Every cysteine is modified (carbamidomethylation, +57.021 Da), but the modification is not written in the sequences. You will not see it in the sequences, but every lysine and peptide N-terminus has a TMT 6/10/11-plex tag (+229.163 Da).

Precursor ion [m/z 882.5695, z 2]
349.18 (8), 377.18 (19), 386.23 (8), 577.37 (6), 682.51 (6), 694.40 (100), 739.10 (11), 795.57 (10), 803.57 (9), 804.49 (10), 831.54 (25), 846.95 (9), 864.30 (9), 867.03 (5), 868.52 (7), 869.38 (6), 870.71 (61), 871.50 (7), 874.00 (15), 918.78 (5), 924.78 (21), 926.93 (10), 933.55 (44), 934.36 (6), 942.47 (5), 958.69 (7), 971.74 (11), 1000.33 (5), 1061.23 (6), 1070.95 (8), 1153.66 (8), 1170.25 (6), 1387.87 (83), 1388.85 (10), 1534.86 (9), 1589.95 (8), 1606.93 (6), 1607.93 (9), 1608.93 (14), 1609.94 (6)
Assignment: FPKPPQPIILR
Match probability: 99%
Runners-up: none close
Monoisotopic mass: 1763.1227 Da | Mass error: +1.0 ppm | Explained intensity: 57% | Bond coverage: 6 of 10 | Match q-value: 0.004 | Protein: Laminin subunit alpha-5 (LAMA5, O15230) | Residues: 1225-1235 | Species: Homo sapiens | Measured neutral mass: 1763.124 Da | Residues the ladder does not order: P2-K3, P4-Q6, P7-I8
Peak labels:
- y8, 933.55
- y10, 1387.87
- y10++, 694.40
- b1, 377.18
- b3, 831.54
- b6, 1153.66
- b6++, 577.37
- b8++, 682.51
- b9++, 739.10
- b10, 1589.95
- b10++, 795.57
- a1, 349.18
- a3, 803.57
- y8 M+1, 934.36
- y10 M+1, 1388.85

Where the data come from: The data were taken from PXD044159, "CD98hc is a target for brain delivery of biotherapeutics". The sample was prepared from Homo sapiens. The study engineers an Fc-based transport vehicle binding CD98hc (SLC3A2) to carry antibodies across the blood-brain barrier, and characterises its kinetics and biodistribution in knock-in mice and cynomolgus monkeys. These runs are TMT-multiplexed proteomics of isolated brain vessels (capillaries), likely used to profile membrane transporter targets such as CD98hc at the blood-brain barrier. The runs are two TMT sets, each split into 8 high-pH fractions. Protease used: trypsin. Measured on Orbitrap Fusion (CID). MS2 resolution: low (0.5 m/z tolerance).